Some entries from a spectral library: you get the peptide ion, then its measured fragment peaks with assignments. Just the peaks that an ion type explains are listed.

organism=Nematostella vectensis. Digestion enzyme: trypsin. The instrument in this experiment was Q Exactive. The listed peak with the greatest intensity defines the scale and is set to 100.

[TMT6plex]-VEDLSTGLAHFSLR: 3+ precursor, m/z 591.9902
(110.070,83) [immonium H] (120.079,6) [immonium F] (158.090,8) [y1-NH3] (175.117,31) [y1]
(181.106,6) [int. AH-CO] (209.101,13) [int. AH] (230.167,16) [intact tag] (257.136,8) [int. HF-CO]
(285.131,11) [int. HF] (301.240,6) [a1] (329.235,10) [b1] (356.168,5) [int. AHF]
(375.230,18) [y3] (458.275,12) [b2] (522.297,52) [y4] (573.301,100) [b3]
(642.328,4) [y5-NH3] (659.354,78) [y5] (686.384,31) [b4] (730.390,50) [y6]
(755.404,17) [b5-H2O] (773.415,18) [b5] (843.474,7) [y7] (874.462,6) [b6]
(900.494,25) [y8] (913.471,19) [b7-H2O] (931.482,37) [b7] (1001.541,11) [y9]
(1044.563,10) [b8] (1088.571,8) [y10] (1115.600,8) [b9]
Posterior probability: 0.99